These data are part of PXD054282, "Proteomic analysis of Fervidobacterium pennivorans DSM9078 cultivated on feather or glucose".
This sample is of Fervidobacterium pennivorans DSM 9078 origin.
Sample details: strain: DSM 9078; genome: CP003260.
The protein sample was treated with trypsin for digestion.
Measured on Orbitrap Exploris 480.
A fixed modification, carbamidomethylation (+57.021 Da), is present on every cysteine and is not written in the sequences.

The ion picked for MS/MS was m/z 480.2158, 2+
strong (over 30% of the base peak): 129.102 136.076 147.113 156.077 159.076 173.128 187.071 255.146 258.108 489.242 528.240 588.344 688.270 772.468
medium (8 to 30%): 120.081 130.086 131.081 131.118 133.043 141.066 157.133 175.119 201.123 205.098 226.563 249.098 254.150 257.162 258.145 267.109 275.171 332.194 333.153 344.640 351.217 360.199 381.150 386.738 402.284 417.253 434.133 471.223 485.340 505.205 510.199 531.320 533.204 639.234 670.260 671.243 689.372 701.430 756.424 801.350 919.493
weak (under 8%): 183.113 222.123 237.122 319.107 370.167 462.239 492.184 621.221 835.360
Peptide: ASICGTDVH (firm)
Modifications: only the fixed ones | Calculated mass: 958.4178 Da | Mass error: -0.8 ppm | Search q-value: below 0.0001 | Protein: Theronine dehydrogenase-like Zn-dependent dehydrogenase (Ferpe_1637, H9UDV2) | Protein's organism: Fervidobacterium pennivorans | Termini: one end was not made by the enzyme
What each peak is: 131.081 (a2) | 133.043 (imm C(cam)) | 141.066 (b2-18) | 156.077 (y1) | 159.076 (b2) | 254.150 (b3-18) | 255.146 (y2) | 319.107 (int CGT) | 344.640 (y6(2+)) | 370.167 (y3) | 434.133 (int CGTD) | 471.223 (y4) | 528.240 (y5) | 670.260 (y6-18) | 688.270 (y6) | 801.350 (y7)